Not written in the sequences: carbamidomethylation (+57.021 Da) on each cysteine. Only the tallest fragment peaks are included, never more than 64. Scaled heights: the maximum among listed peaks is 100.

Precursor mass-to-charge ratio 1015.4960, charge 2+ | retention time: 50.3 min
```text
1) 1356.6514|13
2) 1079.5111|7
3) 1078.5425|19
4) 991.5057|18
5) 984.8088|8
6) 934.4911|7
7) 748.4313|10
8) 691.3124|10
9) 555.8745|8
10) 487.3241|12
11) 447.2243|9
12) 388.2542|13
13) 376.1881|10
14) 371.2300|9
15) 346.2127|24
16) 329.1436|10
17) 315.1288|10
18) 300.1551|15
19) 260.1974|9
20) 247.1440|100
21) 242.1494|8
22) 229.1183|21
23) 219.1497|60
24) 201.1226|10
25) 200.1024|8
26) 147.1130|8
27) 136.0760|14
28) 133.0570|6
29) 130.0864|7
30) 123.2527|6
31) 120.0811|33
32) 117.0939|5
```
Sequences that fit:
- VFVEAQDYSGADFNVQIK, probability 99%
PTMs: none
Molecular formula: C92H136N22O30
Monoisotopic mass: 2028.9793 Da
Backbone bonds with an ion: 11 of 17
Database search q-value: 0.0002
Source protein: LOW QUALITY PROTEIN: complement C3 (LOC106586139, A0A1S3PMF1)
Measured neutral mass: 2028.977 Da
Order taken from the database: V1-F2, E4-Q6, D7-Y8, A11-D12, F13-N14
Annotated peaks: 147.11 [y(1) +K] | 260.20 [y(2) +I] | 388.25 [y(3) +Q] | 487.32 [y(4) +V] | 748.43 [y(6) +FN] | 934.49 [y(8) +AD] | 991.51 [y(9) +G] | 1078.54 [y(10) +S] | 1356.65 [y(12) +DY] | 247.14 [b(2) +VF] | 346.21 [b(3) +V] | 130.09 [y(1)-NH3] | 371.23 [y(3)-NH3] | 219.15 [a(2)] | 200.10 [int AQ] | 201.12 [int VE-CO] | 229.12 [int VE] | 242.15 [int QI] | 300.16 [int VEA] | 315.13 [int AQD] | 329.14 [int EAQ] | 376.19 [int FVE] | 447.22 [int FVEA] | 120.08 [F immonium] | 136.08 [Y immonium]

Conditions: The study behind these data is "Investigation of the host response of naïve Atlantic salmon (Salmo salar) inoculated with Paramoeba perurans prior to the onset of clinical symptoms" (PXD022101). Biological source: Salmo salar. The sample: material: blood serum. Cleavage enzyme: trypsin. Which instrument and fragmentation? Q Exactive and HCD.